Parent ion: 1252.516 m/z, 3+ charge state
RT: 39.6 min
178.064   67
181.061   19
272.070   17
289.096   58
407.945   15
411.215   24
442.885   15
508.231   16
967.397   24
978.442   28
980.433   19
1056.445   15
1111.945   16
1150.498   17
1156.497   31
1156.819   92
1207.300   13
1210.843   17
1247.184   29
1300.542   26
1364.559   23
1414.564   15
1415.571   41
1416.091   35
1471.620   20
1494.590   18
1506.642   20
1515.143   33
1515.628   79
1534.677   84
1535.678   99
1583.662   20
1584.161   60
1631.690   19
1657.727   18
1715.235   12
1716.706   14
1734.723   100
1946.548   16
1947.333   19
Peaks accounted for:
1535.678,y14
1364.559,y24(2+)
1471.620,y26(2+)
1515.143,y27(2+)
1583.662,y28(2+)
1156.497,y31(3+)
289.096,b2
1506.642,y27-NH3(2+)
272.070,b2-NH3
1584.161,y28(2+) M+1
Potential peptides: {"C(cam)QPGFHSLTEAGC(cam)RPC(cam)SC(cam)DPSGSIDEC(cam)N(deam)IETGR": "60%"}

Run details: Sampled organism(s): Homo sapiens. Conditions of this sample: clinical group: histologically normal; time: fetal; material: heart; extract: basic reversed-phase peptide fractionation; method: basic reversed-phase fractionation, LTQ Orbitrap Elite; fraction: 25. Digestion enzyme: trypsin. Fragmented using HCD.